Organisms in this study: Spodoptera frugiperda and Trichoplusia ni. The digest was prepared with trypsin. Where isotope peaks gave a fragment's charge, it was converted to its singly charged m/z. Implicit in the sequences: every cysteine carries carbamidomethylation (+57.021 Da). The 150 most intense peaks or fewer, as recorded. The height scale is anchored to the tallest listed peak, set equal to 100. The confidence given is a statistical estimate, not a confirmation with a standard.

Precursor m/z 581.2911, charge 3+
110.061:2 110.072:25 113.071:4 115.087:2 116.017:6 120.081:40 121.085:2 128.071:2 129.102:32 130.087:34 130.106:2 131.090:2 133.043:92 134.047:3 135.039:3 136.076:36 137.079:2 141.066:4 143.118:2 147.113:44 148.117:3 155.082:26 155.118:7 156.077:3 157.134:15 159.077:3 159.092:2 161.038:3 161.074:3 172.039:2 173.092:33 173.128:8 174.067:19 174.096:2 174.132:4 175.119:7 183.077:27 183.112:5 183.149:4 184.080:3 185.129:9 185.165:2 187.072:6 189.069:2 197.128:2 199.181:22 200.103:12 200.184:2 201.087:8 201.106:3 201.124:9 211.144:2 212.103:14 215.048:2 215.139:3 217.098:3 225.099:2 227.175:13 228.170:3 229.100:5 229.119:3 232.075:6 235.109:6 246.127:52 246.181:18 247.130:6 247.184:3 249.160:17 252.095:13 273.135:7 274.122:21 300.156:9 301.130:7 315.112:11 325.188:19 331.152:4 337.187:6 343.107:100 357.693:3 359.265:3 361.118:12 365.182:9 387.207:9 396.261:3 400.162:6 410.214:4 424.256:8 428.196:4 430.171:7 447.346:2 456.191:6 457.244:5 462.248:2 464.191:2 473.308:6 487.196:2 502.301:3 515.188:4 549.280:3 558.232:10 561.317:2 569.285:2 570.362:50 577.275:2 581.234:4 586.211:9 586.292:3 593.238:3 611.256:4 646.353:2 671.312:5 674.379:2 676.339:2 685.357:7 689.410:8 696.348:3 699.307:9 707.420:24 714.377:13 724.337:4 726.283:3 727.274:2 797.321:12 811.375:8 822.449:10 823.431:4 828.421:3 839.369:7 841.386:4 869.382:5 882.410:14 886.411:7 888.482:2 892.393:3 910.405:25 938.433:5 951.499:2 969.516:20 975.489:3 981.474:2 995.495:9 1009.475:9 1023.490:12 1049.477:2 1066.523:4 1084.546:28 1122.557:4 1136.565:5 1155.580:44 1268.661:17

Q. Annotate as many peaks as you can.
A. y(1) at 147.113; y(2) at 246.181; y(3) at 359.265; y(4) at 473.308; y(5) at 570.362; y(6) at 707.420; y(7) at 822.449; y(8) at 969.516; y(9) at 1084.546; y(10) at 1155.580; y(11) at 1268.661; b(2) at 201.087; b(3) at 361.118; y(1)-H2O at 129.102; y(1)-NH3 at 130.087; y(2)-H2O at 228.170; y(8)-H2O at 951.499; y(9)-H2O at 1066.523; b(2)-H2O at 183.077; b(3)-H2O at 343.107; b(4)-H2O at 456.191; a(2) at 173.092; LA-CO internal at 157.134; AD-CO internal at 159.077; LA internal at 185.129; AD internal at 187.072; LL-CO internal at 199.181; PN internal at 212.103; LL internal at 227.175; AC internal at 232.075; CL-CO internal at 246.127; CL internal at 274.122; LAD internal at 300.156; PNI internal at 325.188; CLL internal at 387.207; FDH internal at 400.162; PNIV internal at 424.256; HPNI internal at 462.248; DHPN internal at 464.191; DFDH internal at 515.188; imm. H at 110.072; imm. F at 120.081; imm. C(cam) at 133.043; imm. F iso1 at 121.085; y(1)-H2O iso1 at 130.106; y(1)-NH3 iso1 at 131.090; imm. C(cam) iso1 at 134.047; y(1) iso1 at 148.117; a(2) iso1 at 174.096; b(2)-H2O iso1 at 184.080; LL-CO internal iso1 at 200.184; CL-CO internal iso1 at 247.130; y(2) iso1 at 247.184

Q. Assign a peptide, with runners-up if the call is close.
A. EACLLADFDHPNIVK - confident, 99%